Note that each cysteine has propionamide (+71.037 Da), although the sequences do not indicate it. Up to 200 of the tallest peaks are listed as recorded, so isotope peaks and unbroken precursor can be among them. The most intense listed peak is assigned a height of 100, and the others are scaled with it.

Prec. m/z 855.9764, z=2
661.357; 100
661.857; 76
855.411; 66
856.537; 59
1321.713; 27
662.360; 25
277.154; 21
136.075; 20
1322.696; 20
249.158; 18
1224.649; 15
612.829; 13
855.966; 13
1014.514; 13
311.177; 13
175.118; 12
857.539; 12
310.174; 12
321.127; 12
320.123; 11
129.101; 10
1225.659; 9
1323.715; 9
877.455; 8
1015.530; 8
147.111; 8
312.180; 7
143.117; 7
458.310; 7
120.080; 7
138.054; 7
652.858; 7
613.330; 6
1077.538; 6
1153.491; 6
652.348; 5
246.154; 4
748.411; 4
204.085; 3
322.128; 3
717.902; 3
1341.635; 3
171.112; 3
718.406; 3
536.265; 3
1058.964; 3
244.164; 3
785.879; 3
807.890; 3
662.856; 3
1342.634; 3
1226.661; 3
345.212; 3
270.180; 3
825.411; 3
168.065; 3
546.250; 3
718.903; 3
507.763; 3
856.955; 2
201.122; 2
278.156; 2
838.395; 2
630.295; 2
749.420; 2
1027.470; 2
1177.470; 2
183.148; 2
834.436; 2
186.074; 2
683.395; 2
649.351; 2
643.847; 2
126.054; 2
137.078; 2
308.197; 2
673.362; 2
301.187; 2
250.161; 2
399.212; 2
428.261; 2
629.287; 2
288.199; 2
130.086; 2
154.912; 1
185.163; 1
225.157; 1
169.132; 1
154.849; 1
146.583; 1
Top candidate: YLLPPIHEVIHSHR
Certainty: almost certain
Elemental formula: C80H123N23O19
Theoretical neutral mass: 1709.9366 Da
Matched intensity: 53%
Species: Homo sapiens
Observed mass: 1709.938 Da
Cleavage: one end was not made by the enzyme
Ions assigned:
136.075: imm. Y
137.078: imm. Y M+1
175.118: y1
249.158: a2
250.161: a2 M+1
277.154: b2
278.156: b2 M+1
308.197: int. LPP
399.212: y3
507.763: y8(2+)
536.265: y4
612.829: y10(2+)
613.330: y10(2+) M+1
649.351: y5
652.348: y11-18(2+)
652.858: y11-17(2+)
661.357: y11(2+)
661.857: y11(2+) M+1
662.360: y11(2+) M+2
662.856: y11(2+) M+3
673.362: int. PPIHEV
717.902: y12(2+)
718.406: y12(2+) M+1
718.903: y12(2+) M+2
748.411: y6
749.420: y6 M+1
855.966: prec(2+)
877.455: y7
1014.514: y8
1224.649: y10
1225.659: y10 M+1
1226.661: y10 M+2
1321.713: y11

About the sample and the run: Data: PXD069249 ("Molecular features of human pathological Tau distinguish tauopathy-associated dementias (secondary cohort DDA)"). The sample originates from Homo sapiens. The peptides come from proteins digested with trypsin. Fragmentation was carried out by HCD, with Q Exactive HF as the instrument.